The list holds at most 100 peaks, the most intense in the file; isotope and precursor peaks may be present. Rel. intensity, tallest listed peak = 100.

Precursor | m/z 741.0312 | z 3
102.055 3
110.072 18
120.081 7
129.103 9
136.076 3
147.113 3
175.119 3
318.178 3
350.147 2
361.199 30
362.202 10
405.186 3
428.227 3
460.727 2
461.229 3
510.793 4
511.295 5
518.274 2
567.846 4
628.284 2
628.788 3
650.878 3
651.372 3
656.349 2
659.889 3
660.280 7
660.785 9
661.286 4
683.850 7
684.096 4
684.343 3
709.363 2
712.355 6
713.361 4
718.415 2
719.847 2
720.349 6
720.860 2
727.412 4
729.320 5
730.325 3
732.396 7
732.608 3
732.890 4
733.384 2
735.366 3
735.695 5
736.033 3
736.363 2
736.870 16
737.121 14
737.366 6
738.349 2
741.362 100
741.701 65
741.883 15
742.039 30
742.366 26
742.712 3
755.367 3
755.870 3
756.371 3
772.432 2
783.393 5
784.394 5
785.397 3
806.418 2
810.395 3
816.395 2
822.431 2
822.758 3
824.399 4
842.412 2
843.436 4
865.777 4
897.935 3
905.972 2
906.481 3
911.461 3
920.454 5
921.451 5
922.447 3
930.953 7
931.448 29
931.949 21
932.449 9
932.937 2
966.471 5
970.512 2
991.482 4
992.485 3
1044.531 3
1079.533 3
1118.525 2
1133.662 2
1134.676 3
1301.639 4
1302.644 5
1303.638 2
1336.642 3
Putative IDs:
  RVGDADDITSSLAHAHVDWR (confidence 99%)
Modified residues: none | Calculated mass: 2220.0672 Da | Precursor mass error: +2.1 ppm | Intensity explained: 24% | Backbone bonds with an ion: 9 of 19 | Precursor neutral mass: 2220.072 Da
Fragment ions: 175.119 is y1 +R, 361.199 is y2 +W, 712.355 is y5 +HVD, 783.393 is y6 +A, 920.454 is y7 +H, 460.727 is y7²⁺, 991.482 is y8 +A, 428.227 is b4, 729.320 is b7 +ADD, 842.412 is b8 +I, 1301.639 is b13, 719.847 is b14²⁺ +H, 755.367 is b15²⁺ +A, 930.953 is b18²⁺ +HVD, 120.081 is b2-NH3²⁺, 824.399 is b8-H2O, 735.366 is parent-NH3³⁺, 110.072 is imm H, 362.202 is y2 M+1, 713.361 is y5 M+1, 730.325 is b7 M+1, 735.695 is parent-NH3³⁺ M+1, 736.033 is parent-NH3³⁺ M+2, 736.363 is parent-NH3³⁺ M+3, 755.870 is b15²⁺ M+1, 756.371 is b15²⁺ M+2, 921.451 is y7 M+1, 922.447 is y7 M+2, 992.485 is y8 M+1, 1302.644 is b13 M+1, 1303.638 is b13 M+2

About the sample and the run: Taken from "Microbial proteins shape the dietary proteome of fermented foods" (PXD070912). Sample details: material: tempeh; extract: SDS lysate, S-Trap tryptic peptides. Proteolysis: trypsin. Measured on Orbitrap Exploris 480 (HCD).